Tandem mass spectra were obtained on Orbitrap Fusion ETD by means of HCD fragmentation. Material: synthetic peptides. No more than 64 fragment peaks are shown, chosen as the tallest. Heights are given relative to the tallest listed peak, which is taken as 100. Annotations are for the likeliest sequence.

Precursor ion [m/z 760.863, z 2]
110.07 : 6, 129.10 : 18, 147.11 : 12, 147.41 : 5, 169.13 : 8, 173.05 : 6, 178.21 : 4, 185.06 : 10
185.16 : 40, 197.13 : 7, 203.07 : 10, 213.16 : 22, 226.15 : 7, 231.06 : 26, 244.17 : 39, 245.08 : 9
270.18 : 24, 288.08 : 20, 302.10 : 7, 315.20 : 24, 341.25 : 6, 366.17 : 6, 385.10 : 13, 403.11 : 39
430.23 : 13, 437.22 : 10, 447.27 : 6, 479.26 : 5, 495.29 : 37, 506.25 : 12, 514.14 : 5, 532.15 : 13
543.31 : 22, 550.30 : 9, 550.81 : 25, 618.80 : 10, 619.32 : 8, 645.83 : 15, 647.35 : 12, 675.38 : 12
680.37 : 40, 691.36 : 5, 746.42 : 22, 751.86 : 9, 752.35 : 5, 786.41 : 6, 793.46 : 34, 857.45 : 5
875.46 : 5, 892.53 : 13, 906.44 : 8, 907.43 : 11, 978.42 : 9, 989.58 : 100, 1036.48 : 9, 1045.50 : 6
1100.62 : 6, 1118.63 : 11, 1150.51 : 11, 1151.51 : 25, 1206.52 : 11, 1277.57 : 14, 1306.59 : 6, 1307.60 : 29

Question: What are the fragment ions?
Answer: 989.58: y9, 185.16: internal VL-CO, 680.37: y6, 403.11: b4, 244.17: y2, 495.29: y9^2+, 793.46: y7, 231.06: b2, 550.81: y10-H2O^2+, 315.20: y3, 213.16: internal VL, 543.31: y5, 288.08: b3, 129.10: y1-H2O, 645.83: y12^2+, 1277.57: b12, 892.53: y8, 532.15: b5, 430.23: y4, 385.10: b4-H2O, 147.11: y1, 675.38: internal PVLHLD, 1206.52: b11, 437.22: internal HLDA, 203.07: a2, 245.08: internal DE, 751.86: precursor-H2O^2+, 978.42: b9, 169.13: internal PV-CO, 302.10: internal GDE, 226.15: y2-H2O, 197.13: internal PV, 110.07: imm(H), 366.17: internal HLD, 1100.62: y10-H2O, 447.27: internal PVLH, 173.05: internal DG, 514.14: b5-H2O, 479.26: internal LHLD, 752.35: precursor-NH3^2+

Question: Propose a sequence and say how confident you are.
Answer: DDGDEPVLHLDAPK, very high